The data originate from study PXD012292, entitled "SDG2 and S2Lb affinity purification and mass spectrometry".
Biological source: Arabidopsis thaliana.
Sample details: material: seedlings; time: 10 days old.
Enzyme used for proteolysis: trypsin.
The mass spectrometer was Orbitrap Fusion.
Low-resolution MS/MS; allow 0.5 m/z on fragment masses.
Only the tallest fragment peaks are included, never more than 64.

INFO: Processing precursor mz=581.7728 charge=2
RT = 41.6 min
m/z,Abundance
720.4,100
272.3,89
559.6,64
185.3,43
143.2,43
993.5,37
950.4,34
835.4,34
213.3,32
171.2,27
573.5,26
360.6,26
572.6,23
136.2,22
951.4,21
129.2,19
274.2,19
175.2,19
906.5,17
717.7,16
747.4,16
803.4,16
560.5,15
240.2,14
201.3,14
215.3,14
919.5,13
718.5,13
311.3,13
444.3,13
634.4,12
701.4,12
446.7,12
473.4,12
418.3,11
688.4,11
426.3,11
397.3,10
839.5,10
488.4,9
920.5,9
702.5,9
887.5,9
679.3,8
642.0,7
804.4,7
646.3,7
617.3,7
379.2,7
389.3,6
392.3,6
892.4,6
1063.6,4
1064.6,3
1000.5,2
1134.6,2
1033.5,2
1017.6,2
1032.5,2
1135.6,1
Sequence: VLFDEDGDPR
Match confidence: near certain, 99%
Mods: none; Molecular formula: C50H75N13O19; Calculated mass: 1161.5302 Da; Bond coverage: 8 of 9; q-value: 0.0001; Neutral mass: 1161.531 Da
Assigned peaks:
  175.2 y1+
  272.3 y2+
  444.3 y4+
  559.6 y5+
  688.4 y6+
  803.4 y7+
  950.4 y8+
  1063.6 y9+
  213.3 b2+
  426.3 y4-H2O+
  701.4 b6-H2O+
  185.3 a2+
  560.5 y5+ M+1
  804.4 y7+ M+1
  951.4 y8+ M+1
  1064.6 y9+ M+1